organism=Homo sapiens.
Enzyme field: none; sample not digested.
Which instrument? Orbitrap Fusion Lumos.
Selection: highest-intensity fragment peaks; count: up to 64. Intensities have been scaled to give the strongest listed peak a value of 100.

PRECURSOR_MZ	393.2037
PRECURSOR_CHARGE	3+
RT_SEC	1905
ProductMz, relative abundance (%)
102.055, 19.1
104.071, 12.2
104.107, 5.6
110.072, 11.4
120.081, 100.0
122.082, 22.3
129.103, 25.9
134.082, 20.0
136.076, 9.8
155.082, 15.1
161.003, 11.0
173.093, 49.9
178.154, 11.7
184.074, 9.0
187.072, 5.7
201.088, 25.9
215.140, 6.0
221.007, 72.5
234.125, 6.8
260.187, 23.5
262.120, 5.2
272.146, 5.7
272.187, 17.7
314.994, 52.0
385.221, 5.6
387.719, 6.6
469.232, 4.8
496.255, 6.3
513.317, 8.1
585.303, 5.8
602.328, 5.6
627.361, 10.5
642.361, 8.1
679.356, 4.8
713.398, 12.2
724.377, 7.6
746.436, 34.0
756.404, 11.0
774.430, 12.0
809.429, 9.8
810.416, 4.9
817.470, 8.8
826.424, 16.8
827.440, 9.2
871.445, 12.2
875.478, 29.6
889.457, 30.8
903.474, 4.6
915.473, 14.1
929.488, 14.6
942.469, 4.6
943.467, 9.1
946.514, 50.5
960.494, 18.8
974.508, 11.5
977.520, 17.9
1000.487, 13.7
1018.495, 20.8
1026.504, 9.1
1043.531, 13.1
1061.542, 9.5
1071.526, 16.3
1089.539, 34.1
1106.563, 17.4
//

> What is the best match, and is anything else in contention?
  AEIRDKNFNA: 0.99

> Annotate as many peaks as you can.
102.06	imm. E
120.08	imm. F
173.09	a2
187.07	y2-NH3
201.09	b2
385.22	int IRD
513.32	int IRDK
585.30	b5
713.40	b6
809.43	b7-H2O
810.42	b7-NH3
827.44	b7
946.51	a8
960.49	y8-NH3
974.51	b8
977.52	y8
1071.53	b9-NH3
1089.54	y9-NH3
1106.56	y9

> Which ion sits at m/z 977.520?
The identity of the m/z 977.520 peak is y8: the last 8 residues (IRDKNFNA), charge 1+.

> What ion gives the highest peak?
What appears at m/z 120.081 is imm. F, namely the immonium ion of phenylalanine.

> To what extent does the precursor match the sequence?
The expected m/z is 393.2035, making the error +0.5 ppm.

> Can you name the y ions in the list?
y8 and y9.